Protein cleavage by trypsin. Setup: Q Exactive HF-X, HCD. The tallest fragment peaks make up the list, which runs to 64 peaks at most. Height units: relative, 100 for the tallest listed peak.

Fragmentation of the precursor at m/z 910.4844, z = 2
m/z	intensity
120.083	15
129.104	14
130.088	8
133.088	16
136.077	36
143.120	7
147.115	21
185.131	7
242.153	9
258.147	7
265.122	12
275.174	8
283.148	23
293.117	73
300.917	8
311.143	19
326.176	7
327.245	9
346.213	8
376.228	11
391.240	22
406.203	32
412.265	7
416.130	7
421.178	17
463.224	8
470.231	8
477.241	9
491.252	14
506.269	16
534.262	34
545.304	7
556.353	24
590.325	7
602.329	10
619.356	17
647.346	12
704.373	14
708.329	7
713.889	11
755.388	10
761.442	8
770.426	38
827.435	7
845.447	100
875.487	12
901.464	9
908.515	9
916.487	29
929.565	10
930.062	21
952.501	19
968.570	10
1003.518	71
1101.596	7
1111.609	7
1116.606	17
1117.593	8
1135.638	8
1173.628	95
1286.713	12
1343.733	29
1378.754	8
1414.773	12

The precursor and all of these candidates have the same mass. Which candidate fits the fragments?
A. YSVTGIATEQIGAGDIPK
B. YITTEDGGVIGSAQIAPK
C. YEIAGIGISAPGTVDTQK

C (YEIAGIGISAPGTVDTQK). The counts of b and y ions that match are 2 for A, 2 for B and 18 for C.

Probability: 0.99
Peak labels:
- y1, 147.115
- y2, 275.174
- y3, 376.228
- y4, 491.252
- y5, 590.325
- y8, 845.447
- y9, 916.487
- y10, 1003.518
- y11, 1116.606
- y12, 1173.628
- y13, 1286.713
- y14, 1343.733
- y15, 1414.773
- b2, 293.117
- b3, 406.203
- b4, 477.241
- b5, 534.262
- b6, 647.346
- b7, 704.373
- y1-18, 129.104
- y1-17, 130.088
- y2-17, 258.147
- y8-18, 827.435
- a2, 265.122
- a5, 506.269
- a6, 619.356
- internal-IA, 185.131
- internal-IAG, 242.153
- internal-PGTVD, 470.231
- imm(Y), 136.077
Probably mixed in: YFMNENLFNQKPFK [z=2] - b2 311.143, y3 391.240, y6 761.442, y7 908.515, y9 1135.638